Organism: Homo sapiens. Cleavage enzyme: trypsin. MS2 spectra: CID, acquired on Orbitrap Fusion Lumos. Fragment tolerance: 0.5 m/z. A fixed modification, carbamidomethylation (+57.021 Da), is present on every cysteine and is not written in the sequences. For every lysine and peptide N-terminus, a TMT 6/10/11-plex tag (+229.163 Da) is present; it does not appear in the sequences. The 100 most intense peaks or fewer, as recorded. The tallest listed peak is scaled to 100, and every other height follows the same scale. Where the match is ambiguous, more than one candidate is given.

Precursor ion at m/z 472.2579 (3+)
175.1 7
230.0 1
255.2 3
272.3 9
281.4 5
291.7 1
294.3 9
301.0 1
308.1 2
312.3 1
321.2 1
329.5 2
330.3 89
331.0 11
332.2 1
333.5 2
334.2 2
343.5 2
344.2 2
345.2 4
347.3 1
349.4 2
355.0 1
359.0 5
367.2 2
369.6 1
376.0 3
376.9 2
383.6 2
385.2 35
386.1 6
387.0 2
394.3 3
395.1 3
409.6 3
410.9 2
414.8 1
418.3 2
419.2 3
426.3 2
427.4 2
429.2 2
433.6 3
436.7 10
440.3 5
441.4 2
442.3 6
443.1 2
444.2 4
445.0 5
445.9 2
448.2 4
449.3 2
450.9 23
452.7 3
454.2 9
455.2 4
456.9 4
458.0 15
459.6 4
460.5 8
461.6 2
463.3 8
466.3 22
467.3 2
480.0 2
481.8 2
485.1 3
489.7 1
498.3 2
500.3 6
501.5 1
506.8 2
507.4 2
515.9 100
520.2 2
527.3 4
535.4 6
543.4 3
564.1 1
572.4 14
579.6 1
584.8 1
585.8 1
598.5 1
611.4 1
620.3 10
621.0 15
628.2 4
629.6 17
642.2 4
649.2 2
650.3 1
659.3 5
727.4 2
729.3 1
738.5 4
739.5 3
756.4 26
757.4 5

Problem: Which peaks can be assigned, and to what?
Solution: b7++ 515.9, b4++ 330.3, y3 385.2, y6 756.4, prec-H2O+++ 466.3, b9++ 621.0, b8++ 572.4, y7++ 436.7, y1 175.1, y4 500.3, y3 13C 386.1, y6 13C 757.4, b4 659.3, y5 628.2, b3-NH3 527.3, y2-NH3 255.2, b5++ 394.3, y4 13C 501.5

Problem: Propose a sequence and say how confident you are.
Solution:
- RGTDQQDIPR	0.99

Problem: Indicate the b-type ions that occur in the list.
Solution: b4, b5, b7, b8 and b9.

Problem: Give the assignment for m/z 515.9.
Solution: The annotation at m/z 515.9 is b7++, which stands for the first 7 residues (RGTDQQD), charge 2+.